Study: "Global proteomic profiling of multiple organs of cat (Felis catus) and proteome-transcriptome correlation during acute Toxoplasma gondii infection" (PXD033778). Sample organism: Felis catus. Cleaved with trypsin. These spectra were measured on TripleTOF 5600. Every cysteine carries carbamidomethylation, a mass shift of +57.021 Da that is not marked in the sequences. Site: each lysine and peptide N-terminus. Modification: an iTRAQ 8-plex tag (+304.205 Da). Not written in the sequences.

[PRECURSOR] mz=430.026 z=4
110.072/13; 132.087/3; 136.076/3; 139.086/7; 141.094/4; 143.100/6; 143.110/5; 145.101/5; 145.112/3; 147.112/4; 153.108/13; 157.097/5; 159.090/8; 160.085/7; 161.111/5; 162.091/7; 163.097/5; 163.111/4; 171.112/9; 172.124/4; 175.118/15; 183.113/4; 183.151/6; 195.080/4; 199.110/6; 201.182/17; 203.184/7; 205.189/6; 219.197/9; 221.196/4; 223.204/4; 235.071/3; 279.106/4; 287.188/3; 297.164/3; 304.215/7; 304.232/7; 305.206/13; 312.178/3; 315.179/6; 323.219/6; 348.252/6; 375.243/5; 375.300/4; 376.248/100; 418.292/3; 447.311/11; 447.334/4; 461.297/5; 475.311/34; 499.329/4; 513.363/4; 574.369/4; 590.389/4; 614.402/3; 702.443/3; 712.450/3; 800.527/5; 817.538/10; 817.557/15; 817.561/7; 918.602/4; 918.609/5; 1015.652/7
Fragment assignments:
175.12 → y1
304.22 → y2^2
348.25 → a1
376.25 → b1
475.31 → b2
499.33 → y6-H2O^2
590.39 → y2-NH3
702.44 → b4
800.53 → y4-NH3
817.56 → y4
918.60 → y5
1015.65 → y6
Shortlist:
* AVLNPTPIKR - secure
Molecular formula: C64[13C]14H137N21[15N]2O19
Intensity explained: 40%
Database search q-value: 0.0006
Species: Felis catus
Neutral mass: 1716.075 Da